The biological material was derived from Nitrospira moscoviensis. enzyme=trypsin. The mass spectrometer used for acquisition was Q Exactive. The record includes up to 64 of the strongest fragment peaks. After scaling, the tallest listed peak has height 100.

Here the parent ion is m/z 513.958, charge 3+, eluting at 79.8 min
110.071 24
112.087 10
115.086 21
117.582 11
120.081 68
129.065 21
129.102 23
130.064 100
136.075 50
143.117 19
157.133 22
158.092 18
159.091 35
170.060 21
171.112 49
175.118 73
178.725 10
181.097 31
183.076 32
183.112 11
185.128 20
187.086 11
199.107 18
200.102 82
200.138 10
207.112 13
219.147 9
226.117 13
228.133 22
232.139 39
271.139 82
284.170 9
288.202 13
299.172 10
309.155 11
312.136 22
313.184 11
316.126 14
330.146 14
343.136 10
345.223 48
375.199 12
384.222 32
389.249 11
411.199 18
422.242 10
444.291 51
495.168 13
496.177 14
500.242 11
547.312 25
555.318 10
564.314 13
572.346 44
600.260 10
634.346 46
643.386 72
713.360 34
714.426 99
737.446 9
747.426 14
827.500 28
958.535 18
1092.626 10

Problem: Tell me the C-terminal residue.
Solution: R (arginine).

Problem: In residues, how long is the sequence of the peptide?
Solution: The peptide is 15 residues long.

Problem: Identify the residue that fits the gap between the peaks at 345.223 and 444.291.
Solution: Gap of 99.068 observed, consistent with residue mass 99.068 for valine (V).

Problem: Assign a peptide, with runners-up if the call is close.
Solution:
- AQALPTMIAAQVIGR (0.99)

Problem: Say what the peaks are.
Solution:
714.426	y7
200.102	b2
271.139	b3
175.118	y1
643.386	y6
444.291	y4
171.112	internal-IG
345.223	y3
572.346	y5
232.139	y2
713.360	b7
183.076	b2-17
384.222	b4
181.097	internal-PT-18
827.500	y8
157.133	internal-AL-28
228.133	internal-QV
312.136	internal-PTM-18
185.128	internal-AL
143.117	internal-IG-28
199.107	internal-PT
158.092	y1-17
958.535	y9
330.146	internal-PTM
564.314	b6-18
313.184	internal-QAL
112.087	R-17 immonium
555.318	y5-17
299.172	internal-AQV
200.138	internal-QV-28

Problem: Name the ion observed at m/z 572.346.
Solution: Ion y5 is the peak at m/z 572.346: the last 5 residues (QVIGR), charge 1+.